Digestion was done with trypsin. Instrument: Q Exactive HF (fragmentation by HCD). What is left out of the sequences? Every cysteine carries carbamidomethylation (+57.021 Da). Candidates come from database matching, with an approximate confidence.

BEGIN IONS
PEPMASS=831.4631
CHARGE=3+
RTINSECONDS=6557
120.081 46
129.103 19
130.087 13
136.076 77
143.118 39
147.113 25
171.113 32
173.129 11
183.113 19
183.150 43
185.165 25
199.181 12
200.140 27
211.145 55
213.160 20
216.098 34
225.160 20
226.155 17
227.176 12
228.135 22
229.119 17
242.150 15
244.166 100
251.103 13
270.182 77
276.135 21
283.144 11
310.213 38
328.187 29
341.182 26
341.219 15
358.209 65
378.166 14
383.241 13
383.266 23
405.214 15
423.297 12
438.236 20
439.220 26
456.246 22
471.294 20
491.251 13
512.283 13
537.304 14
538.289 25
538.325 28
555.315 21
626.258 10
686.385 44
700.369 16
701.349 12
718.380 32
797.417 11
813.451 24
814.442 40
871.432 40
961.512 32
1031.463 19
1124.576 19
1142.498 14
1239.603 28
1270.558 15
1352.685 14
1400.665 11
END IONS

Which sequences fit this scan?
QVLDVYLPLVIDYFQSQINPK (confidence 0.90)

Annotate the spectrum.
y2 (244.166) | Imm-Y (136.076) | y3 (358.209) | int LP (211.145) | Imm-F (120.081) | y6 (686.385) | int LP-CO (183.150) | y7 (814.442) | int PLV (310.213) | int QS (216.098) | y8 (961.512) | b6 (718.380) | int VLD (328.187) | int PLVID (538.325) | y10 (1239.603) | a2 (200.140) | y3-NH3 (341.182) | b4-NH3 (439.220) | int VL-CO (185.165) | y1 (147.113) | b5-NH3 (538.289) | b7-H2O (813.451) | b4 (456.246) | b2 (228.135) | b5 (555.315) | int FQ (276.135) | y4 (471.294) | b4-H2O (438.236) | int VL (213.160) | y9 (1124.576) | y1-H2O (129.103) | int LD (229.119) | y2-H2O (226.155) | b6-H2O (700.369) | b3 (341.219) | int QI (242.150) | int DVY (378.166) | y11 (1352.685) | b5-H2O (537.304) | y1-NH3 (130.087) | int LDVY (491.251) | int LPLV (423.297) | b6-NH3 (701.349) | y7-NH3 (797.417)
Another precursor seems to contribute: GLVLIAFSQYLQQCPFDEHVK (3+, m/z 831.43): b2 (171.113) | b3 (270.182) | y3 (383.241) | b4 (383.266) | y4 (512.283) | y7 (871.432) | y8 (1031.463) | y11 (1400.665)